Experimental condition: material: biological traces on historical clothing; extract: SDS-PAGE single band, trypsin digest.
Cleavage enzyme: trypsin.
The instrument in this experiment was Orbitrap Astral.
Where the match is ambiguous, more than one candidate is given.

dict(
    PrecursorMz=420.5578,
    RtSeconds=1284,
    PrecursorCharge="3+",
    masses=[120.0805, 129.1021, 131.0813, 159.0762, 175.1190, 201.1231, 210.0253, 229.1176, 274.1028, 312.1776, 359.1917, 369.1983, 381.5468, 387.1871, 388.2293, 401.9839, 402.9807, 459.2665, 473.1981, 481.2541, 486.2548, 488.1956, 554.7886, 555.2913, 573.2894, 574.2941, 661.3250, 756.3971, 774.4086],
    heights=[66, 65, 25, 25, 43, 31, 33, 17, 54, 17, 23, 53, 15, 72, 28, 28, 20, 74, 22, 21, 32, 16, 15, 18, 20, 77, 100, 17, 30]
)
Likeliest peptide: SADIVLSDANVR 99%
Modified residues: none | Monoisotopic mass: 1258.6517 Da | Mass error: -0.1 ppm | Matched intensity: 61% | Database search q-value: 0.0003 | Observed mass: 1258.652 Da | Order not shown by the fragments: S1-A2, N10-V11
What each peak is: [(175.1190, "y1"), (388.2293, "y3"), (459.2665, "y4"), (574.2941, "y5"), (661.3250, "y6"), (774.4086, "y7"), (159.0762, "b2"), (274.1028, "b3"), (387.1871, "b4"), (486.2548, "b5"), (756.3971, "y7-H2O"), (131.0813, "a2"), (359.1917, "a4"), (201.1231, "int. LS"), (229.1176, "int. DI")]